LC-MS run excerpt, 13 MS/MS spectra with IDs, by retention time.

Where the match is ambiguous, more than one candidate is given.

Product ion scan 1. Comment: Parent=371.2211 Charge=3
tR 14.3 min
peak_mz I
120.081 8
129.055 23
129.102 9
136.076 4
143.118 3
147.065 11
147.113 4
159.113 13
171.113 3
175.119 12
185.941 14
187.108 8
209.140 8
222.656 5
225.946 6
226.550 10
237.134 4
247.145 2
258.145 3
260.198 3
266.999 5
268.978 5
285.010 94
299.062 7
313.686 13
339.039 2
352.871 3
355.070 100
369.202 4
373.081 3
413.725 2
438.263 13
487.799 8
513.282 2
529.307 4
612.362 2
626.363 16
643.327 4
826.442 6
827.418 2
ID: HVVFVAQRR
Certainty: very likely, 90%
Marked peaks: y1 175.119, y7++ 438.263, y8++ 487.799, b2 237.134, y4-NH3 513.282, y5-NH3 612.362, a2 209.140, immonium F 120.081

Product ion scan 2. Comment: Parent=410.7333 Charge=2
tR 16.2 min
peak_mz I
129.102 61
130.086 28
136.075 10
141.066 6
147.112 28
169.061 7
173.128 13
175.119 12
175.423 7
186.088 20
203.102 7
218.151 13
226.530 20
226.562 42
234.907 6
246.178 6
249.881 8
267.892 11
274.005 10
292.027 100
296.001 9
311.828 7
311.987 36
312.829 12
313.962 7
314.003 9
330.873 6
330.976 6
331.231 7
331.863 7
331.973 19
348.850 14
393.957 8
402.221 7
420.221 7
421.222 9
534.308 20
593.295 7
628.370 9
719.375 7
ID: KVM[+15.9949]DLAK
Certainty: very likely, 90%
Marked peaks: y1 147.112, y2 218.151, y3 331.231, y5 593.295, y1-H2O 129.102, y1-NH3 130.086, y6-CH4SO 628.370, p-NH3++ 402.221

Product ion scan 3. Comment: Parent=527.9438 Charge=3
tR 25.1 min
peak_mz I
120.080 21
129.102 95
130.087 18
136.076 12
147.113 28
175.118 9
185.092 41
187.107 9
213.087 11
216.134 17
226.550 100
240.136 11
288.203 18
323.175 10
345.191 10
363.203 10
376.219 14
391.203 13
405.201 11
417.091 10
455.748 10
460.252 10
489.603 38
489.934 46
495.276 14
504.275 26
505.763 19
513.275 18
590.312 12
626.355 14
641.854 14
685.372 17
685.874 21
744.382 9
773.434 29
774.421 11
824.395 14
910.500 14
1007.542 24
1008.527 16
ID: DPSKFPHFIHTQK
Certainty: near certain, 99%
Marked peaks: y1 147.113, y3 376.219, y4 513.275, y5 626.355, y6 773.434, y7++ 455.748, y8 1007.542, y8++ 504.275, y10++ 641.854, y11++ 685.372, y12+++ 489.603, b2 213.087, b7++ 405.201, y1-H2O 129.102, y1-NH3 130.087, a2 185.092, internal SKF-H2O 345.191, internal SKF 363.203, internal PSKF 460.252, immonium F 120.080, y12+++ iso1 489.934, y11++ iso1 685.874

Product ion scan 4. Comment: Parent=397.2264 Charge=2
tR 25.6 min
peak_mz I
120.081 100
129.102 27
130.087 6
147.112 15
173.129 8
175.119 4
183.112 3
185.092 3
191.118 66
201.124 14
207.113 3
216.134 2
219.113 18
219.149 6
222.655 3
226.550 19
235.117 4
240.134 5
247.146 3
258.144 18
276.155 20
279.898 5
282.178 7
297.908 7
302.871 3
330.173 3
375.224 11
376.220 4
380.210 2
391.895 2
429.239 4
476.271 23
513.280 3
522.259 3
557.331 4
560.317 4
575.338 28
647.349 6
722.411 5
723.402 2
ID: AFVTVEK
Certainty: near certain, 99%
Marked peaks: y1 147.112, y2 276.155, y3 375.224, y4 476.271, y5 575.338, y6 722.411, b2 219.113, b6 647.349, y1-H2O 129.102, y1-NH3 130.087, y2-H2O 258.144, y5-H2O 557.331, a2 191.118, internal VT-CO 173.129, internal VT-H2O 183.112, internal VT 201.124, internal FV-CO 219.149, internal FV 247.146, immonium F 120.081

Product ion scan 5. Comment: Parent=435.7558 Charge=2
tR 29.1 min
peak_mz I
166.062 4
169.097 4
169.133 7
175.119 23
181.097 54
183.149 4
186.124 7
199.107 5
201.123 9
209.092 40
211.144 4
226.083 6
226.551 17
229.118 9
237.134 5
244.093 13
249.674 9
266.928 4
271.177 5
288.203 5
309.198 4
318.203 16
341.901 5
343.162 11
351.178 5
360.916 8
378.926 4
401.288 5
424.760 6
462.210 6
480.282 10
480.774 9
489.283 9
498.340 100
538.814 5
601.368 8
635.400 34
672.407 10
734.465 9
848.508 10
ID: TPALVVDR
Certainty: very likely, 90%
Marked peaks: y1 175.119, y5 601.368, y6 672.407, b2 199.107, b2-H2O 181.097
Probable second peptide in the scan: EPVENVHPIIR, 3+, precursor 434.91. Ions: y2 288.203, y3 401.288, y4 498.340, y5 635.400, y6 734.465, y7 848.508

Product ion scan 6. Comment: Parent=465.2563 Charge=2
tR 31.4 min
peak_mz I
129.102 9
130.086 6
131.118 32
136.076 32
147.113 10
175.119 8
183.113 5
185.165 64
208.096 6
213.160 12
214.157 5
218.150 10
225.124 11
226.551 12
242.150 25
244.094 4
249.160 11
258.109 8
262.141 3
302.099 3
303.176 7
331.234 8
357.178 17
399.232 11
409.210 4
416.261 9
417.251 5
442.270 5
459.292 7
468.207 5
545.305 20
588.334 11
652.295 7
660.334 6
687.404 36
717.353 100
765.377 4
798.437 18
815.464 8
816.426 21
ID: LVGDELAGR
Certainty: near certain, 99%
Marked peaks: y1 175.119, y3 303.176, y4 416.261, y5 545.305, y6 660.334, y7 717.353, y8 816.426, b2 213.160, y4-NH3 399.232, a2 185.165, internal LAG 242.150, internal GDE 302.099

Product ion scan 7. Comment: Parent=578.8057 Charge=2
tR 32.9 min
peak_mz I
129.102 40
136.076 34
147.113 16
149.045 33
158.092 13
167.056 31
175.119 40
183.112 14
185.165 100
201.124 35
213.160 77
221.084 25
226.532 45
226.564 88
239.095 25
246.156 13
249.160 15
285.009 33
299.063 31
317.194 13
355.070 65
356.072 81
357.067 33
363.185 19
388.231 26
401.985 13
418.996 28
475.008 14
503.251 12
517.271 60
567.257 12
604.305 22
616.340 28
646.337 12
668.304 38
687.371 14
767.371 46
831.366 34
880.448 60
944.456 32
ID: IVLYTSSM[+15.9949]AR
Certainty: near certain, 99%
Marked peaks: y1 175.119, y2 246.156, y5 567.257, y6 668.304, y7 831.366, y8 944.456, b2 213.160, y1-NH3 158.092, y6-CH4SO 604.305, y7-CH4SO 767.371, y8-CH4SO 880.448, a2 185.165, immonium Y 136.076

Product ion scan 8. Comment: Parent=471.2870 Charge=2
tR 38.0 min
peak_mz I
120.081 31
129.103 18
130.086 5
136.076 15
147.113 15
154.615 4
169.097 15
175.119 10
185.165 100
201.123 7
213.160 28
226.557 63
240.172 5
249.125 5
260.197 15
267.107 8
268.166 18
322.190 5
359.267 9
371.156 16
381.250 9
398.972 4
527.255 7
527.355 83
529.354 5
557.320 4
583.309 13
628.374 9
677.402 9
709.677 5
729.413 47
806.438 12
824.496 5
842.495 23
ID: VLSDPAVLK
Certainty: near certain, 99%
Marked peaks: y1 147.113, y2 260.197, y3 359.267, y5 527.355, y7 729.413, y8 842.495, b2 213.160, b6 583.309, y1-H2O 129.103, y1-NH3 130.086, y8-H2O 824.496, a2 185.165, internal PA 169.097, internal LS 201.123, internal PAV 268.166, internal SDPA 371.156, internal PAVL 381.250

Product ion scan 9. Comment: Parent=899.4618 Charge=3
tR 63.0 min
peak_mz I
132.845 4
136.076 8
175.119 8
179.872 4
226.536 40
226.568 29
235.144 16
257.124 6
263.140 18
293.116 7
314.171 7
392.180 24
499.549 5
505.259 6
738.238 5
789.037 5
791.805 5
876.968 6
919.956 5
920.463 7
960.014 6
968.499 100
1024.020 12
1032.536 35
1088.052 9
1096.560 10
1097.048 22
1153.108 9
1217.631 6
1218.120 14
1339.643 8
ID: VYELQQPSSTFYTPENRPTLVAR
Certainty: very likely, 90%
Marked peaks: y1 175.119, y16++ 919.956, y17++ 968.499, y18++ 1032.536, y19++ 1096.560, y20++ 1153.108, y21++ 1217.631, b2 263.140, b3 392.180, b4 505.259, y18-NH3++ 1024.020, y19-NH3++ 1088.052, a2 235.144, internal QQ 257.124, internal YE 293.116, immonium Y 136.076, y16++ iso1 920.463

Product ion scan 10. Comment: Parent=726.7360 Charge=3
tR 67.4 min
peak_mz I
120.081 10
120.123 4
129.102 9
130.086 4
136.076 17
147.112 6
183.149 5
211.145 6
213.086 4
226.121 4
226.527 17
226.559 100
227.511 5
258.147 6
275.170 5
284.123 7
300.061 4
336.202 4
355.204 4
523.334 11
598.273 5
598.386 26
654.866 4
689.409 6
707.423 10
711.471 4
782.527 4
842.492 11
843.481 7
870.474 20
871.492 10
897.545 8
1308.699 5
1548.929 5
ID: LRPGVPSYPDAQDAIPLIQK
Certainty: very likely, 90%
Marked peaks: y1 147.112, y2 275.170, y5 598.386, y6 711.471, y7 782.527, y8 897.545, y12 1308.699, y12++ 654.866, b5 523.334, b7 707.423, b8 870.474, y1-H2O 129.102, y1-NH3 130.086, y2-NH3 258.147, b7-H2O 689.409, internal PDA 284.123, immonium Y 136.076

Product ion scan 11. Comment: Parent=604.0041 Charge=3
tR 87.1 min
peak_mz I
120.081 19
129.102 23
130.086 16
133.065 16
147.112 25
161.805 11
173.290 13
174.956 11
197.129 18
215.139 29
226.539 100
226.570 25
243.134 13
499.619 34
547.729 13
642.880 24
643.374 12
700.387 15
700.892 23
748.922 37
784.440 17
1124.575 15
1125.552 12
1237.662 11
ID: ELAPDAVIRDDLELLK
Certainty: very likely, 90%
Marked peaks: y1 147.112, y11++ 642.880, y12++ 700.387, y13++ 748.922, y13+++ 499.619, y14++ 784.440, b2 243.134, y1-H2O 129.102, y1-NH3 130.086, a2 215.139, y12++ iso1 700.892

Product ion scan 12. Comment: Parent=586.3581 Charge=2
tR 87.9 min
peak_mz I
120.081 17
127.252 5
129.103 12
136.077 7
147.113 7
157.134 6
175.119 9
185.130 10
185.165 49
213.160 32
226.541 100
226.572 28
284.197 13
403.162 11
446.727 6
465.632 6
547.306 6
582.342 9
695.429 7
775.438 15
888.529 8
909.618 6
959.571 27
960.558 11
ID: VLALTWDIIK
Certainty: very likely, 90%
Marked peaks: y1 147.113, y6 775.438, y7 888.529, y8 959.571, b2 213.160, b3 284.197, y1-H2O 129.103, a2 185.165, internal TWD 403.162

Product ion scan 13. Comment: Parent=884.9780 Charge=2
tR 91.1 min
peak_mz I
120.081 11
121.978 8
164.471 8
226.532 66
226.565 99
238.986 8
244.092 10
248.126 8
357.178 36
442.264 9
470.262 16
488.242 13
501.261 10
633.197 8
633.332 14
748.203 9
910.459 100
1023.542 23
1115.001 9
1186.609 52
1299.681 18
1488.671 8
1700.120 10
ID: LDQLIYIPLPDEPSR
Certainty: very likely, 90%
Marked peaks: y4 488.242, y8 910.459, y9 1023.542, y10 1186.609, y11 1299.681, b3 357.178, b4 470.262, a4 442.264, internal DQ 244.092

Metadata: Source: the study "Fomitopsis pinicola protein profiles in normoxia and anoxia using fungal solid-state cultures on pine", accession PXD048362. The sample analysed here came from Fomitopsis pinicola. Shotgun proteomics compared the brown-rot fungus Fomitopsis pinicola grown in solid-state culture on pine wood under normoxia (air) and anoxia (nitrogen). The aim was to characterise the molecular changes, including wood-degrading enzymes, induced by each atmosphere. Cleaved with trypsin. What were the spectra measured on? Orbitrap Exploris 480.